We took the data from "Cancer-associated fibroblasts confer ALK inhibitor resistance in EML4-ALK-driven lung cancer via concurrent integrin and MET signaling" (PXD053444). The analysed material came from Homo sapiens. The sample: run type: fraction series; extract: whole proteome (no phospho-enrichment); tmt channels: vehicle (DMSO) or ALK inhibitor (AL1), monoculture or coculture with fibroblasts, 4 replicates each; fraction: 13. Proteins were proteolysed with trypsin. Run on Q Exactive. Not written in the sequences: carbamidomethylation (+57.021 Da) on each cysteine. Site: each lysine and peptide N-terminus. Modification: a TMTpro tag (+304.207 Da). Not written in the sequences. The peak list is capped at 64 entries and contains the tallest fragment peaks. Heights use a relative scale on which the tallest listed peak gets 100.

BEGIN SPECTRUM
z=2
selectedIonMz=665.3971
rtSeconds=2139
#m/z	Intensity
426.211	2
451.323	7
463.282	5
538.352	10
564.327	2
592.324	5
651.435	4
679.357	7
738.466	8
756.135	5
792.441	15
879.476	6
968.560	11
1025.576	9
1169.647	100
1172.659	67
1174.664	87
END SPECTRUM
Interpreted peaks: b5 (792.441) | y6 (968.560) | y2 (538.352) | y4 (738.466) | b4 (679.357) | y1 (451.323) | b6 (879.476) | b2 (463.282) | b3 (592.324) | y3 (651.435) | a3 (564.327)
First choice: GTESISK, 0.99
Molecular formula: C45[13C]14H102N10[15N]4O19; Calculated monoisotopic mass: 1328.7797 Da; Share of listed intensity explained: 23%; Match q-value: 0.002; Protein match: Peptidyl-prolyl cis-trans isomerase FKBP3 (FKBP3, Q00688); Position in protein: 74-80; Precursor neutral mass: 1328.780 Da